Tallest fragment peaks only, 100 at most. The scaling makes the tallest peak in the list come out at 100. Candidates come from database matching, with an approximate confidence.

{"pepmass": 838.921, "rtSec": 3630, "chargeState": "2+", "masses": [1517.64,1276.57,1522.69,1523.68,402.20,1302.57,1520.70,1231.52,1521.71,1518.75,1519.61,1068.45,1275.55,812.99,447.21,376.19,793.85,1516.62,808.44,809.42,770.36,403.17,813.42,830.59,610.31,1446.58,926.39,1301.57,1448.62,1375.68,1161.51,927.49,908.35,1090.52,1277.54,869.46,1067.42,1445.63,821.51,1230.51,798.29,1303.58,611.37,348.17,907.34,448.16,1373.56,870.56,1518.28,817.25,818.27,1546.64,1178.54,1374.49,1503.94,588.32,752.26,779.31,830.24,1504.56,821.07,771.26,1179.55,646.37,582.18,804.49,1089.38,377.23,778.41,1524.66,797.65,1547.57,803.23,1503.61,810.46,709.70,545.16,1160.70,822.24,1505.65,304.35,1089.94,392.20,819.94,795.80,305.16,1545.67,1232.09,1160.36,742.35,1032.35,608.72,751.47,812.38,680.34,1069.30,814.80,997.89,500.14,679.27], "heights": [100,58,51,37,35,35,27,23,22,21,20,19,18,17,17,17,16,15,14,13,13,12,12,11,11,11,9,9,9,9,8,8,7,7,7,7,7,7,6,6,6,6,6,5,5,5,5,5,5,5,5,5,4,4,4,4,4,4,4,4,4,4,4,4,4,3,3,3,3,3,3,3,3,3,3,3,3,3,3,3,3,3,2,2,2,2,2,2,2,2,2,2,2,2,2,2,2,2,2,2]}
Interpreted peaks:
ion	m/z
y4	402.20
y6	588.32
y7	751.47
y8	808.44
y9	907.34
y10	1067.42
y11	1230.51
y12	1301.57
b1	376.19
b2	447.21
b3	610.31
b4	770.36
b5	869.46
b6	926.39
b9	1275.55
b11	1445.63
y5-NH3	500.14
b4-H2O	752.26
b6-H2O	908.35
a1	348.17
a4	742.35
b1 M+1	377.23
y4 M+1	403.17
b2 M+1	448.16
b3 M+1	611.37
b4 M+1	771.26
Interpretation: [TMTpro]-AAYC[Carbamidomethyl]VGYADVAGR
Estimated confidence: 0.99
Modified residues: a TMTpro tag on the N-terminus and carbamidomethylation on C4
Calculated mass: 1675.8313 Da
Species: Streptomyces formicae

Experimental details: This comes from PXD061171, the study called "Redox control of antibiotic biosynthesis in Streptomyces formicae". organism=Streptomyces formicae. Conditions of this sample: material: whole-cell biomass; medium: SFM agar; time: 5 days growth. The proteins had been digested by trypsin. Fragmentation by CID; spectra measured on Orbitrap Eclipse. Fragment tolerance: 0.5 m/z.